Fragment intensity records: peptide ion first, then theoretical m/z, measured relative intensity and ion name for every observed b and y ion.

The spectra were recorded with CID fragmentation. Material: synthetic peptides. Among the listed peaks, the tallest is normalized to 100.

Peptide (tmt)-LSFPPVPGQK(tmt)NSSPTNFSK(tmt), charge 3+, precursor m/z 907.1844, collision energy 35
  1072.099|100 (y16++)
  925.512|71 (y13++)
  577.355|28 (b3)
  870.529|20 (b6)
  1189.149|18 (y18++)
  430.286|14 (b2)
  922.520|12 (y6)
  1023.573|12 (y15++)
  1145.633|10 (y17++)
  343.254|7 (b1)
  856.001|7 (b12++)
  812.485|6 (b11++)
  1009.552|6 (y7)
  755.463|5 (b10++)
  784.446|5 (y10++)
  975.046|5 (y14++)
  1096.584|5 (y8)
  376.276|4 (y1)
  463.308|4 (y2)
  610.376|4 (y3)
  848.475|4 (y11++)
  1055.589|4 (b16++)
  1210.627|4 (y9)
  674.407|3 (b4)
  724.419|3 (y4)
  876.986|3 (y12++)
  1024.603|3 (b8)
  1172.639|3 (b18++)
  825.467|2 (y5)
  1129.123|2 (b17++)
  1152.661|2 (b9)
  1850.017|2 (y13)
  413.237|1 (y5++)
  548.795|1 (y8++)
  771.460|1 (b5)
  1695.943|1 (y11)

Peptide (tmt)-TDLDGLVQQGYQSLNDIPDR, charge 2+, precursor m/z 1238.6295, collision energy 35
  674.356|100 (b4)
  1802.903|86 (y16)
  1976.976|52 (b16)
  500.283|48 (y4)
  446.245|25 (b2)
  844.461|25 (b6)
  1277.612|24 (y11)
  943.530|21 (b7)
  1199.647|21 (b9)
  1533.729|18 (y13)
  1071.588|15 (b8)
  1632.798|13 (y14)
  929.469|12 (y8)
  1405.671|12 (y12)
  1917.930|12 (y17)
  731.377|11 (b5)
  387.199|10 (y3)
  1419.732|10 (b11)
  1547.790|10 (b12)
  559.329|9 (b3)
  1220.591|8 (y10)
  1057.527|7 (y9)
  729.353|6 (y6)
  1861.949|6 (b15)
  1634.822|5 (b13)
  1747.906|5 (b14)
  1256.668|4 (b10)
  615.310|3 (y5)
  842.437|3 (y7)
  1745.882|3 (y15)
  816.902|2 (y14++)
  1073.524|2 (y19++)

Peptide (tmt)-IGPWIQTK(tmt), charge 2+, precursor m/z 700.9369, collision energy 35
  1058.620|100 (y7)
  343.254|42 (b1)
  1001.598|41 (y6)
  605.382|34 (y3)
  529.813|31 (y7++)
  376.276|27 (y1)
  796.492|27 (b5)
  400.276|20 (b2)
  477.323|20 (y2)
  683.408|20 (b4)
  924.550|17 (b6)
  718.466|16 (y4)
  1025.598|11 (b7)
  904.545|5 (y5)
  501.303|2 (y6++)

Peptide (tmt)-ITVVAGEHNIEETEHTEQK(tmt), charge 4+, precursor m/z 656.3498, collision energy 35
  575.825|100 (b9++)
  633.377|87 (y3)
  518.803|72 (b8++)
  793.897|67 (y11++)
  899.540|63 (b7)
  630.325|59 (b15+++)
  504.334|54 (y2)
  632.367|54 (b10++)
  734.425|52 (y4)
  736.875|52 (y10++)
  761.409|50 (b12++)
  876.454|46 (b14++)
  376.276|41 (y1)
  749.708|33 (b18+++)
  637.308|30 (y14+++)
  642.439|30 (b4)
  696.888|30 (b11++)
  707.022|30 (b17+++)
  543.370|26 (b3)
  680.333|26 (y9++)
  618.301|24 (y13+++)
  615.812|22 (y8++)
  770.497|22 (b6)
  551.291|20 (y7++)
  713.476|20 (b5)
  862.426|20 (y12++)
  436.245|17 (y5++)
  664.008|15 (b16+++)
  760.715|11 (y18+++)
  811.933|11 (b13++)
  871.484|11 (y5)
  955.458|11 (y14++)
  343.254|9 (b1)
  500.767|9 (y6++)
  367.716|7 (y4++)
  444.302|7 (b2)
  529.600|7 (y11+++)
  252.671|4 (y2++)
  410.877|4 (y8+++)
  660.987|4 (y15+++)
  694.010|4 (y16+++)
  727.032|4 (y17+++)
  926.947|4 (y13++)
  944.984|4 (b15++)
  990.977|4 (y15++)
  491.586|2 (y10+++)
  1000.526|2 (y6)
  1101.574|2 (y7)

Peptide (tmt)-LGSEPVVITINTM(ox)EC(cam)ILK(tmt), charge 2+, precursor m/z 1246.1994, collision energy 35
  616.350|100 (b4)
  1024.624|86 (b8)
  911.540|71 (b7)
  1467.775|57 (y10)
  1876.048|57 (y14)
  812.472|43 (b6)
  1580.859|43 (y11)
  1125.672|29 (b9)
  1679.927|29 (y12)
  376.276|14 (y1)
  489.360|14 (y2)
  762.474|14 (y4)
  1366.727|14 (y9)

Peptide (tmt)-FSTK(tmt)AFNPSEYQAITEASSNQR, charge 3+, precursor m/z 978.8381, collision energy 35
  627.866|100 (b7++)
  892.412|89 (y8)
  929.991|72 (b12++)
  965.509|69 (b13++)
  784.430|67 (b10++)
  1022.051|64 (b14++)
  1076.533|58 (y10)
  1005.496|56 (y9)
  1172.615|44 (b17++)
  791.364|39 (y7)
  865.961|39 (b11++)
  1254.725|39 (b7)
  1279.638|36 (y21++)
  1380.698|36 (b21++)
  662.322|33 (y6)
  591.284|31 (y5)
  1367.655|28 (y12)
  840.895|22 (y15++)
  922.576|22 (b4)
  1006.969|22 (y18++)
  1316.668|22 (b20++)
  1137.096|19 (b16++)
  1204.592|19 (y11)
  719.908|17 (b9++)
  1680.782|17 (y15)
  464.271|14 (b2)
  1072.575|14 (b15++)
  1794.825|14 (y16)
  570.845|11 (b6++)
  676.392|11 (b8++)
  1140.682|11 (b6)
  377.239|8 (b1)
  417.220|8 (y3)
  461.792|8 (b4++)
  497.310|8 (b5++)
  504.252|8 (y4)
  792.368|8 (y14++)
  971.451|8 (y17++)
  1259.647|8 (b19++)
  565.318|6 (b3)
  684.331|6 (y12++)
  993.613|6 (b5)
  1185.598|6 (y19++)
  1496.698|6 (y13)
  1567.852|6 (b10)
  602.799|3 (y11++)
  1236.122|3 (y20++)
  1583.730|3 (y14)
  1730.915|3 (b11)
  1858.974|3 (b12)

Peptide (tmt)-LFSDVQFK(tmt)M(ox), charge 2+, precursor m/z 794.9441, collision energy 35
  712.421|100 (b8++)
  692.382|87 (b4)
  897.507|33 (y5)
  343.254|17 (b1)
  919.509|17 (b6)
  1246.634|17 (y8)
  490.323|13 (b2)
  1066.577|10 (b7)
  1099.566|10 (y7)
  523.311|7 (y2)
  577.355|7 (b3)
  670.380|7 (y3)
  798.438|3 (y4)
  1012.534|3 (y6)

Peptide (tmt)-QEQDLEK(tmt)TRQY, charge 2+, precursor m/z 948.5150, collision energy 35
  730.357|100 (b4)
  1166.673|79 (y7)
  857.978|56 (b10++)
  924.546|28 (y5)
  793.949|26 (b9++)
  843.441|22 (b5)
  972.484|21 (b6)
  567.289|12 (y4)
  615.330|12 (b3)
  705.383|11 (y9++)
  715.898|11 (b8++)
  487.271|10 (b2)
  583.840|10 (y7++)
  1329.741|10 (b7)
  1053.589|8 (y6)
  1409.759|8 (y9)
  1538.801|8 (y10)
  358.229|7 (b1)
  466.241|7 (y3)
  769.904|7 (y10++)
  665.374|6 (b7++)
  1281.700|4 (y8)
  1430.789|4 (b8)
  641.354|1 (y8++)

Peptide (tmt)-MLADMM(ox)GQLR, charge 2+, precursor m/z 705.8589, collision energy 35
  660.359|100 (b4)
  751.359|50 (y6)
  361.211|12 (b1)
  474.295|12 (b2)